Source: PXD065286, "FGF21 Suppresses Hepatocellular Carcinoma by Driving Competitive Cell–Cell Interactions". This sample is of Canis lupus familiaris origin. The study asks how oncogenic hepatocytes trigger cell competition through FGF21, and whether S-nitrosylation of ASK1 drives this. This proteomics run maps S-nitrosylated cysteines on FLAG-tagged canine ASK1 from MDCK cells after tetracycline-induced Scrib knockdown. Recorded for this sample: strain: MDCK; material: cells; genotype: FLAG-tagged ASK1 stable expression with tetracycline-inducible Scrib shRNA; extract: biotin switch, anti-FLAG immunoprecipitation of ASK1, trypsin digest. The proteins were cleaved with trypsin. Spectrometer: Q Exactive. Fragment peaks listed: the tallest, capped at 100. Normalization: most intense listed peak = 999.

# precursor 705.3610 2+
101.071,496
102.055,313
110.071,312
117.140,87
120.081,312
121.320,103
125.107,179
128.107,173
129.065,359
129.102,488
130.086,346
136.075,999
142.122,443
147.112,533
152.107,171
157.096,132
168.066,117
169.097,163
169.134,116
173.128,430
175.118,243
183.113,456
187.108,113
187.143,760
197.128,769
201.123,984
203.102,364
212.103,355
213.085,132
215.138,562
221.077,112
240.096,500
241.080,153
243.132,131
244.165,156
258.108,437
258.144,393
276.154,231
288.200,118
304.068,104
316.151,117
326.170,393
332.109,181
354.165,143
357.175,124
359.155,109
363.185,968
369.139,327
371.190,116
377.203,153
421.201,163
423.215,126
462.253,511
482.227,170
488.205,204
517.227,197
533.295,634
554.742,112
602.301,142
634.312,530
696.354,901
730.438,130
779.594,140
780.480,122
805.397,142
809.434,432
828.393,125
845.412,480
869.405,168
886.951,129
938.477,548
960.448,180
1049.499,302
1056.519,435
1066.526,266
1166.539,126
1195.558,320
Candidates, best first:
1) LTEQELYAVSEK: 99%
Calculated mass: 1408.7086 Da | Precursor mass error: -0.8 ppm | Bond coverage: 10 of 11 | Protein match: Centrosomal protein 95 (CEP95, A0A8C0NLB4) | Protein positions: 360-371 | Order taken from the database: L1-T2
Fragment assignments: {"imm. Y": 136.075, "y3": 363.185, "y6": 696.354, "b2-H2O": 197.128, "a2": 187.143, "y5": 533.295, "b2": 215.138, "y8": 938.477, "y1": 147.112, "y4": 462.253, "internal-EQ-H2O": 240.096, "imm. Q": 101.071, "y1-H2O": 129.102, "internal-EQ": 258.108, "y7": 809.434, "y2-H2O": 258.144, "b3-H2O": 326.170, "y1-NH3": 130.086, "imm. E": 102.055, "y9-NH3": 1049.499, "y9": 1066.526, "y2": 276.154, "internal-VS-H2O": 169.097, "internal-EL": 243.132, "internal-VSE": 316.151, "internal-QEL": 371.190, "internal-VS": 187.108, "internal-TEQ": 359.155}